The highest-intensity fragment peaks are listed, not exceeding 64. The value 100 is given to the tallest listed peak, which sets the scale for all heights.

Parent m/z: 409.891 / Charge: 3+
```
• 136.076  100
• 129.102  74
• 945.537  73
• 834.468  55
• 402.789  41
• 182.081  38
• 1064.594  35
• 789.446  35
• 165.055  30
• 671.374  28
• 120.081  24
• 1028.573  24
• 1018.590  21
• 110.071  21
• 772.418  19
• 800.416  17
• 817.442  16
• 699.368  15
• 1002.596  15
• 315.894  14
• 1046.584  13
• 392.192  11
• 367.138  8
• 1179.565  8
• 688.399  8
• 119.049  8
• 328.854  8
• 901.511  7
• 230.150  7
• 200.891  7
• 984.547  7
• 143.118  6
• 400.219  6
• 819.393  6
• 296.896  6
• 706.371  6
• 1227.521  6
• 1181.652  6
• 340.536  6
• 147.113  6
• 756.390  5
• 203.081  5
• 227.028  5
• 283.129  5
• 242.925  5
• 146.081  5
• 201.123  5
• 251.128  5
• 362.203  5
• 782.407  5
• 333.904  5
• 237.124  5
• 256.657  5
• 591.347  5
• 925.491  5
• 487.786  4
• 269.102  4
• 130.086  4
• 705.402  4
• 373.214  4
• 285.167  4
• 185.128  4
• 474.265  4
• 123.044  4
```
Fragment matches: 182.08: y1, 283.13: y2, 1028.57: y8, 256.66: b4++, 285.17: b5++, 817.44: b7, 945.54: b8, 1046.58: b9, 699.37: b6-NH3, 800.42: b7-NH3, 400.22: b7-H2O++, 789.45: a7, 1018.59: a9, 120.08: Imm-F, 136.08: Imm-Y
Candidates, best first:
1) AQRRGFTKTY (confidence 0.99)
Formula: C54H86N18O15; Monoisotopic mass: 1226.6520 Da; Explained intensity: 41%; Bonds covered: 6 of 9; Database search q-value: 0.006; Protein match: Metalloproteinase inhibitor 1 (TIMP1, P01033); Species: Homo sapiens

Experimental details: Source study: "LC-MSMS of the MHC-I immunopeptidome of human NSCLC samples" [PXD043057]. Sample organism: Homo sapiens. Take into account that no protease digestion was applied to these peptides. Acquired on orbitrap.